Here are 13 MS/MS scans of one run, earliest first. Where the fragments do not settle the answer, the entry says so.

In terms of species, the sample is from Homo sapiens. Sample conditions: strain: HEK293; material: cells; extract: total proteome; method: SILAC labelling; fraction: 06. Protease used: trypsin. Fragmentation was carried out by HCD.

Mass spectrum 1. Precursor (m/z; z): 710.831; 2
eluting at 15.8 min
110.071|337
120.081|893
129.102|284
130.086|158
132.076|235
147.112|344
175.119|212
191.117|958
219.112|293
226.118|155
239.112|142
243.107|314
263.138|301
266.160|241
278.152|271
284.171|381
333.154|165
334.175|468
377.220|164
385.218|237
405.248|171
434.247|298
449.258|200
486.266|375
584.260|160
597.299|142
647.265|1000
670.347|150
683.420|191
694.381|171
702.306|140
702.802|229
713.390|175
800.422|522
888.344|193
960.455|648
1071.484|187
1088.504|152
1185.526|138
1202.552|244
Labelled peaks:
- 110.071: H immonium
- 120.081: F immonium
- 129.102: y1-H2O
- 130.086: y1-NH3
- 147.112: y1
- 191.117: a2
- 219.112: b2
- 239.112: int(TH)
- 243.107: int(NQ)
- 266.160: y2-H2O
- 284.171: y2
- 333.154: b3
- 385.218: y3
- 486.266: y4
- 713.390: y6
- 800.422: y7
- 960.455: y8
- 1071.484: y9-NH3
- 1088.504: y9
- 1185.526: y10-NH3
- 1202.552: y10
Suggested sequence: AFNQC[+57.0215]SNLTTHK (99%)

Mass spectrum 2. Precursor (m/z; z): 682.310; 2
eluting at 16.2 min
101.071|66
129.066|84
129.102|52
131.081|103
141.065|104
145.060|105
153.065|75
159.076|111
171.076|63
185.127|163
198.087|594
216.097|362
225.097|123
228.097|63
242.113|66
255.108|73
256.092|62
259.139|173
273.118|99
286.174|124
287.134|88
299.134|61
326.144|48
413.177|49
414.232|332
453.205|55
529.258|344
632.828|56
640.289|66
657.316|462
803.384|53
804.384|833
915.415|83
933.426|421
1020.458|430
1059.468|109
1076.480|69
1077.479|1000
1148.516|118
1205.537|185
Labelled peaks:
- 101.071: Q immonium
Suggested sequence: [+43.0058]-NQ[+0.9840]GSEFQPGSIR (30%); alternatively [+43.0058]-N[+0.9840]QGSEFQPGSIR (15%); alternatively [+43.0058]-NQGSEFQ[+0.9840]PGSIR (15%); alternatively GTQGFPGPC[+57.0215]TWR (5%)

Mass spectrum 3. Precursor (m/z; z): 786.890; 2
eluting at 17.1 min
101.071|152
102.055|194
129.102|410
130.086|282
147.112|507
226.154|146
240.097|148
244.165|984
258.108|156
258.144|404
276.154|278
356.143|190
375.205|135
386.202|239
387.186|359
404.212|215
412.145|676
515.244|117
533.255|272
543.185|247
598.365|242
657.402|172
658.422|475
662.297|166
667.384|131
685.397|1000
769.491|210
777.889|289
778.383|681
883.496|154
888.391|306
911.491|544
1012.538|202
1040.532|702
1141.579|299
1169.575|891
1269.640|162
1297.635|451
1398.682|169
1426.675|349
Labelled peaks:
- 101.071: Q immonium
- 102.055: E immonium
- 129.102: y1-H2O
- 130.086: y1-NH3
- 147.112: y1
- 240.097: int(EQ-H2O)
- 258.108: int(EQ)
- 258.144: y2-H2O
- 276.154: y2
- 356.143: int(PEE)
- 386.202: y3-H2O
- 387.186: y3-NH3
- 404.212: y3
- 515.244: y4-H2O
- 533.255: y4
- 598.365: b6
- 657.402: a7
- 662.297: y5
- 667.384: b7-H2O
- 685.397: b7
- 777.889: parent-H2O^2
- 778.383: parent-NH3^2
- 883.496: a9
- 888.391: y7
- 911.491: b9
- 1012.538: a10
- 1040.532: b10
- 1141.579: a11
- 1169.575: b11
- 1269.640: a12
- 1297.635: b12
- 1398.682: y13-H2O
- 1426.675: b13
Suggested sequence: RILGSASPEEEQEK (90%)

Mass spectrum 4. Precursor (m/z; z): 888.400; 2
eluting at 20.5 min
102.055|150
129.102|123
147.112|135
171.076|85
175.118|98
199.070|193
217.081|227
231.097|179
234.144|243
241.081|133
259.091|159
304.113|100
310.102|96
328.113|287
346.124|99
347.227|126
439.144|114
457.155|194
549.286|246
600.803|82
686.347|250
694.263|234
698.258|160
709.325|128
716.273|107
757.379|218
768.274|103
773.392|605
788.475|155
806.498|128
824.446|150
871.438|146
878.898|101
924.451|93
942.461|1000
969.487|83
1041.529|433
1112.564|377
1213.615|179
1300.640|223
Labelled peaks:
- 102.055: a1
- 129.102: y1-H2O
- 147.112: y1
- 199.070: int(ES-H2O)
- 217.081: int(ES)
- 231.097: a2
- 234.144: y2
- 241.081: b2-H2O
- 259.091: b2
- 304.113: int(SES)
- 328.113: b3-H2O
- 346.124: b3
- 347.227: y3
- 457.155: b4-H2O
- 549.286: y5
- 686.347: y6
- 716.273: b7-H2O
- 757.379: y7
- 878.898: parent-H2O^2
- 924.451: y9-H2O
- 942.461: y9
- 1041.529: y10
- 1112.564: y11
- 1213.615: y12
- 1300.640: y13
Suggested sequence: EESESTAVGQAHSDISK at M+1 (90%)

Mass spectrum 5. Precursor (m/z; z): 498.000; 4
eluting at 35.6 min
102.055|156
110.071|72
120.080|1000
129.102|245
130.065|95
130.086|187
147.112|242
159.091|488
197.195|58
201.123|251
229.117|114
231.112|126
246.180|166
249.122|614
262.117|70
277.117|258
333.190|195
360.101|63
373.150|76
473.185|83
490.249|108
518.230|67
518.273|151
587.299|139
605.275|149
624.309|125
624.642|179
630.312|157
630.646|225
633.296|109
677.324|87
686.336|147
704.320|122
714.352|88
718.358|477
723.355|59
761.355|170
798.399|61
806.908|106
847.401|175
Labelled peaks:
- 102.055: E immonium
- 120.080: F immonium
- 129.102: y1-H2O
- 130.086: y1-NH3
- 147.112: y1
- 159.091: W immonium
- 201.123: a2
- 229.117: b2
- 249.122: int(EF-CO)
- 262.117: int(FN)
- 277.117: int(EF)
- 333.190: y2
- 518.273: y4
- 630.646: y16^3
- 633.296: y5
- 761.355: y7
- 798.399: y14-H2O^2
Suggested sequence: VEFNIRKPN[+0.9840]EGADGQWK (45%); alternatively VEFN[+0.9840]IRKPNEGADGQWK (35%); alternatively VEFNIRKPNEGADGQWK at M+1 (10%)

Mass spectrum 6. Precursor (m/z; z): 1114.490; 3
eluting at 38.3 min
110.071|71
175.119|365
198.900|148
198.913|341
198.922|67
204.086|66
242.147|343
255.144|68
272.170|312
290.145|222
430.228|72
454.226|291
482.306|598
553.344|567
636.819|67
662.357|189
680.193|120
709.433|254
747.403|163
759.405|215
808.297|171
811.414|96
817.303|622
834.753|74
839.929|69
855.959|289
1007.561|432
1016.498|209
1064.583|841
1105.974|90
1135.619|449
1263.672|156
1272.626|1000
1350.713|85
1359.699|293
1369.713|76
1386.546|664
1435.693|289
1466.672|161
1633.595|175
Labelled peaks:
- 175.119: y1
- 255.144: y2-NH3
- 272.170: y2
- 482.306: y4
- 553.344: y5
- 709.433: y7
- 811.414: y17^2
- 839.929: y18^2
- 1007.561: y10
- 1064.583: y11
- 1135.619: y12
- 1263.672: y13
- 1350.713: y14
Suggested sequence: EDETSDGQASGEQEEAGPSSSQAGPSNGVAPLPR (90%)

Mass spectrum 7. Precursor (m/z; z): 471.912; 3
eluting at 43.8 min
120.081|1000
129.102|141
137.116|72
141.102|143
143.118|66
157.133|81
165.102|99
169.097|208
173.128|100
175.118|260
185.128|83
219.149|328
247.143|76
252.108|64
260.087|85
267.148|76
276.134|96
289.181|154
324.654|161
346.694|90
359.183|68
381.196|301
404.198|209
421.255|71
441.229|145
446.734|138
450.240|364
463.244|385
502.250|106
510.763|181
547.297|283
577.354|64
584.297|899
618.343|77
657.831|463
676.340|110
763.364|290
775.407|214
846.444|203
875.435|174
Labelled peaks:
- 120.081: F immonium
- 175.118: y1
- 219.149: a2
- 247.143: b2
- 276.134: int(FQ)
- 289.181: y4^2
- 346.694: y5^2
- 421.255: y3
- 446.734: y7^2
- 502.250: y8-NH3^2
- 510.763: y8^2
- 577.354: y4
- 584.297: y9^2
- 657.831: y10^2
- 875.435: y7-NH3
Suggested sequence: VFFQAEDRFVR (99%)

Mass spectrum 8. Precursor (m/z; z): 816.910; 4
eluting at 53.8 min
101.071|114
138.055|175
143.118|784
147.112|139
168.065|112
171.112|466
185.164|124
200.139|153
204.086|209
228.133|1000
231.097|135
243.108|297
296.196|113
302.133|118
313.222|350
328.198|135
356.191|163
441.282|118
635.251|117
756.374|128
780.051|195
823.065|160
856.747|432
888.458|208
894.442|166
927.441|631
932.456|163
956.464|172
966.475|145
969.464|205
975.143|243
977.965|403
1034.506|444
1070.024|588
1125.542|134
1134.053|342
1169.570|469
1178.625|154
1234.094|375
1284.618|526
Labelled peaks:
- 101.071: Q immonium
- 143.118: a2
- 147.112: y1
- 171.112: b2
- 200.139: a3
- 228.133: b3
- 231.097: int(TE)
- 243.108: int(GAN)
- 302.133: int(TEA)
- 356.191: int(LGAN)
- 756.374: y20^3
- 780.051: y21^3
- 823.065: y22^3
- 856.747: y23^3
- 894.442: y24^3
- 927.441: y16^2
- 932.456: y25^3
- 975.143: y27^3
- 977.965: y17^2
- 1034.506: y18^2
- 1070.024: y19^2
- 1125.542: y20-NH3^2
- 1134.053: y20^2
- 1169.570: y21^2
- 1234.094: y22^2
- 1284.618: y23^2
Suggested sequence: GLGLGANLTEAQALTPTGPSRMPRPDEEQEK at M+1 (80%); alternatively GLGLGAN[+0.9840]LTEAQALTPTGPSRMPRPDEEQEK (10%)
A deamidated peptide is hard to tell from a heavier isotope of the unmodified one.

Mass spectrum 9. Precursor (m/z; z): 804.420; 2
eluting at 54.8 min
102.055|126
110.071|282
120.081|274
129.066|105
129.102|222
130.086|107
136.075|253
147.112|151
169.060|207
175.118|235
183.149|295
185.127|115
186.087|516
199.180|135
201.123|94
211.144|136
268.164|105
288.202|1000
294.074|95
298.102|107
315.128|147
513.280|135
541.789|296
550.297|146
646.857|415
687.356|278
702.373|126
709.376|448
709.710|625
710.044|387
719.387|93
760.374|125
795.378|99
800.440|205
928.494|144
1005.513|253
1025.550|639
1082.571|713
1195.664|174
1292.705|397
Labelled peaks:
- 102.055: E immonium
- 110.071: H immonium
- 120.081: F immonium
- 129.066: int(GA)
- 169.060: b2-NH3
- 175.118: y1
- 183.149: int(PL-CO)
- 185.127: int(AL)
- 186.087: b2
- 211.144: int(PL)
- 268.164: int(PLG)
- 288.202: y2
- 298.102: b3-NH3
- 315.128: b3
- 513.280: y9^2
- 541.789: y10^2
- 550.297: y4
- 646.857: y12^2
- 687.356: y5
- 702.373: y13-H2O^2
- 800.440: y6
- 928.494: y8
- 1025.550: y9
- 1082.571: y10
- 1195.664: y11
- 1292.705: y12
Suggested sequence: GQEPLGPGALHFDLR at M+1 (90%)

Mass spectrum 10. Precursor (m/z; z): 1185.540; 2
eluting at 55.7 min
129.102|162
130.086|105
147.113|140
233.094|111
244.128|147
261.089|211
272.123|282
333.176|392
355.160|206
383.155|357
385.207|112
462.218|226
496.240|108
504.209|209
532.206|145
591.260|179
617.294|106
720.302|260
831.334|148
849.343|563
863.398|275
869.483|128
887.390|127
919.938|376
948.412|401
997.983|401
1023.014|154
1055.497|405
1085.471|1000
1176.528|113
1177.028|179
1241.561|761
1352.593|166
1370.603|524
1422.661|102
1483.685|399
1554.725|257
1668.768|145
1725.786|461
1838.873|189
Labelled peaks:
- 129.102: y1-H2O
- 130.086: y1-NH3
- 147.113: y1
- 233.094: a2
- 261.089: b2
- 272.123: int(N[+0.9840]GV)
- 333.176: y3
- 385.207: int(N[+0.9840]GVL)
- 462.218: y4
- 504.209: a5
- 532.206: b5
- 591.260: y5
- 720.302: y6
- 831.334: y7-H2O
- 849.343: y7
- 863.398: y16^2
- 887.390: b9
- 919.938: y17^2
- 948.412: y8
- 997.983: y19^2
- 1055.497: y20^2
- 1085.471: y9
- 1176.528: parent-H2O^2
- 1177.028: parent-NH3^2
- 1241.561: y11
- 1352.593: y12-H2O
- 1370.603: y12
- 1422.661: b14
- 1483.685: y13
- 1554.725: y14
- 1668.768: y15
- 1725.786: y16
- 1838.873: y17
Suggested sequence: MEN[+0.9840]GVLGNALEGVHVEEEEGEK (99%)

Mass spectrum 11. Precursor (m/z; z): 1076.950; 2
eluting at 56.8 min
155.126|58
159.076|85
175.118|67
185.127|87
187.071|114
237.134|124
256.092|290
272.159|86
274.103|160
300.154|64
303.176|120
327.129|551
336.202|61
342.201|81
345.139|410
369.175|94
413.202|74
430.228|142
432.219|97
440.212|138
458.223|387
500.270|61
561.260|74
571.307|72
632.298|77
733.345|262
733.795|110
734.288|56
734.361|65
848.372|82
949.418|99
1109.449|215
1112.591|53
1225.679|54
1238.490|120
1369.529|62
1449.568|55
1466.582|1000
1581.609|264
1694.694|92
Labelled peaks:
- 159.076: a2
- 175.118: y1
- 185.127: int(AL)
- 187.071: b2
- 256.092: b3-H2O
- 272.159: int(SAL)
- 274.103: b3
- 303.176: y2
- 327.129: b4-H2O
- 342.201: int(LLD)
- 345.139: b4
- 430.228: a5
- 432.219: y3
- 440.212: b5-H2O
- 458.223: b5
- 561.260: y4
- 571.307: b6
- 632.298: y5
- 733.345: y6
- 733.795: y12^2
- 848.372: y7
- 949.418: y8
- 1109.449: y9
- 1238.490: y10
- 1369.529: y11
- 1449.568: y12-NH3
- 1466.582: y12
- 1581.609: y13
- 1694.694: y14
Suggested sequence: DASALLDPMEC[+57.0215]TDTAEEQR at M+1 (90%)

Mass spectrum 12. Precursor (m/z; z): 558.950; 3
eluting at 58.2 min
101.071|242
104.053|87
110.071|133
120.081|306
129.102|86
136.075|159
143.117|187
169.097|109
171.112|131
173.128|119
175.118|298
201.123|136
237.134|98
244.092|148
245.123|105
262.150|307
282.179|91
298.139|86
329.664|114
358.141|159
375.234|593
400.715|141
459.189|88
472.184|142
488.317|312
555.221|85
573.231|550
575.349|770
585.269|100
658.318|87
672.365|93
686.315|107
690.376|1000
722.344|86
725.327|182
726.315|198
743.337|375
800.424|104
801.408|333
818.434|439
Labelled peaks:
- 101.071: Q immonium
- 104.053: M immonium
- 171.112: a2
- 173.128: int(SL-CO)
- 175.118: y1
- 201.123: int(SL)
- 244.092: int(EN)
- 245.123: y2-NH3
- 262.150: y2
- 358.141: int(PME)
- 375.234: y3
- 400.715: y7-H2O^2
- 459.189: b4
- 472.184: int(PMEN)
- 488.317: y4
- 555.221: b5-H2O
- 573.231: b5
- 575.349: y5
- 585.269: int(PMENI)
- 658.318: a6
- 672.365: y6-H2O
- 686.315: b6
- 690.376: y6
- 725.327: b7-H2O
- 726.315: b7-NH3
- 743.337: b7
- 800.424: y7-H2O
- 801.408: y7-NH3
- 818.434: y7
Suggested sequence: TPMENIGLQDSLLSR at M+1 (90%)

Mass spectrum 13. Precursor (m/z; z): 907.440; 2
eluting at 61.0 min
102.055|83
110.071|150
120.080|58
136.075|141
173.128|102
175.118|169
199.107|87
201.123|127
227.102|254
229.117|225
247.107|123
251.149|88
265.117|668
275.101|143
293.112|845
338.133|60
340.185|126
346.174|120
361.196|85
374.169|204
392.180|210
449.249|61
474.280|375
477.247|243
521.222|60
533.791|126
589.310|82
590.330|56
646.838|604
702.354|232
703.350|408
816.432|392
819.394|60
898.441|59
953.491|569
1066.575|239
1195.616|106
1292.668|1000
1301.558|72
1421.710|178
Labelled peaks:
- 102.055: a1
- 110.071: H immonium
- 136.075: Y immonium
- 175.118: y1
- 199.107: int(EP-CO)
- 201.123: int(VE-CO)
- 227.102: int(EP)
- 229.117: int(VE)
- 251.149: int(LH)
- 265.117: a2
- 275.101: b2-H2O
- 293.112: b2
- 340.185: int(PEL)
- 361.196: y2
- 374.169: b3-H2O
- 392.180: b3
- 474.280: y3
- 477.247: y7^2
- 521.222: b4
- 533.791: y8^2
- 589.310: y4
- 590.330: int(PELHI)
- 646.838: y10^2
- 702.354: y11-H2O^2
- 703.350: y5
- 816.432: y6
- 953.491: y7
- 1066.575: y8
- 1195.616: y9
- 1292.668: y10
- 1421.710: y11
Suggested sequence: EYVEPELHINDLWR at M+1 (90%)